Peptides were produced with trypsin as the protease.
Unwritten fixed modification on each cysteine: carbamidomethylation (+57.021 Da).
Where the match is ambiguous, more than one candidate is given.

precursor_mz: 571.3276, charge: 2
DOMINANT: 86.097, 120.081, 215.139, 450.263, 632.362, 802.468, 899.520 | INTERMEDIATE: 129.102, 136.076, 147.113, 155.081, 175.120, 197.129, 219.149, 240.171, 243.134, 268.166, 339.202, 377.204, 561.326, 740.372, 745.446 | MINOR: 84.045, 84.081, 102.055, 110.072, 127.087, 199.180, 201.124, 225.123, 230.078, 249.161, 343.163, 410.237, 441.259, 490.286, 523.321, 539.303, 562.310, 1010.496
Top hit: ELPGLAALTEK, probability 0.50; or ELPGIAALTEK, probability 0.50
I/L variants: identical fragment masses.
Annotated peaks, taking the likeliest candidate: immonium E-H2O at 84.045 | immonium K-NH3 at 84.081 | immonium L/I at 86.097 | a_1 at 102.055 | int. PG-CO at 127.087 | y_1-H2O at 129.102 | y_1 at 147.113 | int. PG at 155.081 | a_2 at 215.139 | b_2-H2O at 225.123 | b_2 at 243.134 | int. LPG at 268.166 | int. PGLA at 339.202 | y_3 at 377.204 | int. PGLAA at 410.237 | y_9-H2O^2 at 441.259 | y_9^2 at 450.263 | y_4 at 490.286 | int. PGLAAL at 523.321 | y_5 at 561.326 | y_6 at 632.362 | y_7 at 745.446 | y_8 at 802.468 | y_9 at 899.520